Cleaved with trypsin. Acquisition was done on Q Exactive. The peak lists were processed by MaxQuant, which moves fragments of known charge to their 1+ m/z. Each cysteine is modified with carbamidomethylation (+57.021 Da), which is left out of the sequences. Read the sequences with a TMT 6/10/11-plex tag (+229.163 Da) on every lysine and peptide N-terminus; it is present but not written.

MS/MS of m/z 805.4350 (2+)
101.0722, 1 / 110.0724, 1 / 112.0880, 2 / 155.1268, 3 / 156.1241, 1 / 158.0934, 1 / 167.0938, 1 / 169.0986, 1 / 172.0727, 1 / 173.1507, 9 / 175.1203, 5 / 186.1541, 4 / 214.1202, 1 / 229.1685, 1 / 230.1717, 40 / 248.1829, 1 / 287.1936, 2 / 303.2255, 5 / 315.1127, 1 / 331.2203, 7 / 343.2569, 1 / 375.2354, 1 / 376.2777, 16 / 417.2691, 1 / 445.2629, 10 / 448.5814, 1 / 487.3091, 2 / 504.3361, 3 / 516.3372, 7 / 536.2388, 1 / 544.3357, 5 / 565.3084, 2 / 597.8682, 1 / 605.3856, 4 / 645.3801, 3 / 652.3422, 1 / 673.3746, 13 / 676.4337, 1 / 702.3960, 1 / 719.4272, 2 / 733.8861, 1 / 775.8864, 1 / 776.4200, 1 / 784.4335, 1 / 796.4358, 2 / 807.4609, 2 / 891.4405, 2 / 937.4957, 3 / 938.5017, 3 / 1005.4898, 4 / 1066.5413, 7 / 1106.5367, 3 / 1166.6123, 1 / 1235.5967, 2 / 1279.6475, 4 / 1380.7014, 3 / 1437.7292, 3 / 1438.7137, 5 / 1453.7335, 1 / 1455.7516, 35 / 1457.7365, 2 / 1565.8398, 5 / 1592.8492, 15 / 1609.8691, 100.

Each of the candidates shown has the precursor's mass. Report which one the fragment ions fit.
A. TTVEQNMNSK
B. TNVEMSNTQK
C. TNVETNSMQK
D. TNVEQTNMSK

B

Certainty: 0.99
Peak assignments: 101.0722 is imm Q, 230.1717 is intact tag, 303.2255 is a_1, 331.2203 is b_1, 376.2777 is y_1, 417.2691 is a_2, 445.2629 is b_2, 487.3091 is y_2-NH3, 504.3361 is y_2, 516.3372 is a_3, 544.3357 is b_3, 605.3856 is y_3, 645.3801 is a_4, 673.3746 is b_4, 702.3960 is y_4-NH3, 719.4272 is y_4, 796.4358 is parent-H2O^2, 891.4405 is b_6, 937.4957 is y_6, 938.5017 is y_6 M+1, 1005.4898 is b_7, 1066.5413 is y_7, 1106.5367 is b_8, 1279.6475 is y_9, 1609.8691 is parent